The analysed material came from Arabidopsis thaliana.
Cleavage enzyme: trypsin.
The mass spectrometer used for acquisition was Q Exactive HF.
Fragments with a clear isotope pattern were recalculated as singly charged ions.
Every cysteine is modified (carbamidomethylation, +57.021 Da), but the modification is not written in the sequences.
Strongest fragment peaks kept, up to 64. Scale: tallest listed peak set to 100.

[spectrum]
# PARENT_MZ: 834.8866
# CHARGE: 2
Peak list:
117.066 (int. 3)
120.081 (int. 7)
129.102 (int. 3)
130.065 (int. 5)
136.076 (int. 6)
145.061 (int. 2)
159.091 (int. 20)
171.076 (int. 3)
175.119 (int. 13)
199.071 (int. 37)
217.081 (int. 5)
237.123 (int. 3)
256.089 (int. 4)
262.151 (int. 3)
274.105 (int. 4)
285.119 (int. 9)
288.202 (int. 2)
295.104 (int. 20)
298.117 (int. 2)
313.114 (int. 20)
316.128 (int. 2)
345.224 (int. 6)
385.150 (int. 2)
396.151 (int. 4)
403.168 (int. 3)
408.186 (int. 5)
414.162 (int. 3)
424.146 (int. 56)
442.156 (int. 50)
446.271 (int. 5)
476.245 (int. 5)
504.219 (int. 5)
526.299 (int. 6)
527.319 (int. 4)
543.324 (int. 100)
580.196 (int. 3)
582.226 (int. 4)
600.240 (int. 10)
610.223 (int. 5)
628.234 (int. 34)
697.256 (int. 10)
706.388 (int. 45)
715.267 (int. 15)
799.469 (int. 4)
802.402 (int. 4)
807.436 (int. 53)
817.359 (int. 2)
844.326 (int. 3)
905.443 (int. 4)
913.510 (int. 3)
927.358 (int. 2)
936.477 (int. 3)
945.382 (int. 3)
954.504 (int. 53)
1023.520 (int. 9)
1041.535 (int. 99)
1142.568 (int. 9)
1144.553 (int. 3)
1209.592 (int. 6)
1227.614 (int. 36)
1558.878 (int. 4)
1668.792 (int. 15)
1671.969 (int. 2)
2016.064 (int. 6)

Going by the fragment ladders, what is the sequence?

The 2+ precursor at m/z 834.8866 corresponds to a neutral mass of 1667.759 Da.

y series from the C-terminal end, starting value H2O + H+ (19.018):
y1 175.119: +156.101 = R
y2 288.202: +113.083 = L/I
y3 345.224: +57.022 = G
y4 446.271: +101.047 = T
y5 543.324: +97.053 = P
y6 706.388: +163.064 = Y
y7 807.436: +101.048 = T
y8 954.504: +147.068 = F
y9 1041.535: +87.031 = S
y10 1227.614: +186.079 = W
Whole peptide (MH+) minus the last y ion: 441.15 = a gap (residues unknown)

The b series is read from the N-terminus and starts from a proton (1.007):
b ion 313.114: +312.107 = a gap (residues unknown)
b ion 442.156: +129.042 = E
b ion 628.234: +186.078 = W
b ion 715.267: +87.033 = S

So far the sequence reads [312.107 Da]EWSFTYPTGLR, with masses in place of the unread parts. L = Leu or Ile.

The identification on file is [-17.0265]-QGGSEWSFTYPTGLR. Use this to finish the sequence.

[-17.0265]-QGGS weighs 312.107, for the gap of 312.107.
The whole peptide comes to 1667.758 Da, against 1667.759 measured.

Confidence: very high, 99%
Annotated peaks:
117.07  internal GS-28
120.08  F immonium
136.08  Y immonium
145.06  internal GS
159.09  W immonium
175.12  y1
199.07  internal SE-18
217.08  internal SE
274.11  internal GSE
285.12  a4
288.20  y2
295.10  b4-18
298.12  internal EW-18
313.11  b4
316.13  internal EW
345.22  y3
414.16  a5
424.15  b5-18
442.16  b5
446.27  y4
526.30  y5-17
543.32  y5
600.24  a6
610.22  b6-18
628.23  b6
697.26  b7-18
706.39  y6
715.27  b7
807.44  y7
844.33  b8-18
954.50  y8
1023.52  y9-18
1041.54  y9
1227.61  y10